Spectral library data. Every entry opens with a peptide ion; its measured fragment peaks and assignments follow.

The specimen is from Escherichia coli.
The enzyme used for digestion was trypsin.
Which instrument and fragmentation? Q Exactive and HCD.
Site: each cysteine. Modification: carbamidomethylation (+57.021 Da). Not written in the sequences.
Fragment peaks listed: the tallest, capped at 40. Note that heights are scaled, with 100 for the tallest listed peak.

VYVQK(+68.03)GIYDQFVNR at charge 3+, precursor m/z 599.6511
101.071		8 <imm(Q)>
102.055		7
104.053		8
110.072		34
120.081		31 <imm(F)>
129.102		8
130.065		8
131.118		9
136.076		50 <imm(Y)>
147.113		7
152.107		100
169.134		9
175.119		21 <y1>
203.122		16
219.116		10
235.143		14 <a2>
242.149		8
251.151		7
263.139		13 <b2>
289.162		12 <y2>
296.197		10
311.172		6
343.233		9
345.226		8
387.200		7
388.230		14 <y3>
490.303		6
533.227		7
535.298		13 <y4>
646.333		9 <y5-NH3>
663.355		15 <y5>
664.349		9
778.388		13 <y6>
816.384		12
862.403		7
929.463		6
939.489		10
941.452		12 <y7>
987.490		12
1003.480		6
Est. probability: 99%

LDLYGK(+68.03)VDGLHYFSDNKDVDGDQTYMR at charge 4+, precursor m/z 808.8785
110.072		13 <imm(H)>
129.102		13
136.076		40 <imm(Y)>
152.107		100
175.119		11 <y1>
183.113		10
201.124		24 <a2>
211.144		9
229.118		41 <b2>
249.160		17
254.150		20 <internal GK(+68.03)>
294.181		10
296.197		6 <internal K(+68.03)V>
342.202		17 <b3>
417.213		18 <internal YGK(+68.03)>
423.227		14
465.236		9
632.305		7
666.346		6
698.328		16 <y5>
721.322		9 <y12²⁺>
737.387		17
822.878		6
870.378		26 <y7>
910.087		9 <y23³⁺>
926.459		7
937.465		9
938.469		12
949.427		13
950.429		14
977.416		6 <y16²⁺>
985.404		23 <y8>
1045.948		6 <y17²⁺>
1051.549		8
1084.475		17 <y9>
1180.582		7
1188.522		10 <y20²⁺>
1189.501		7
1199.495		19 <y10>
1238.053		10 <y21²⁺>
Est. probability: 99%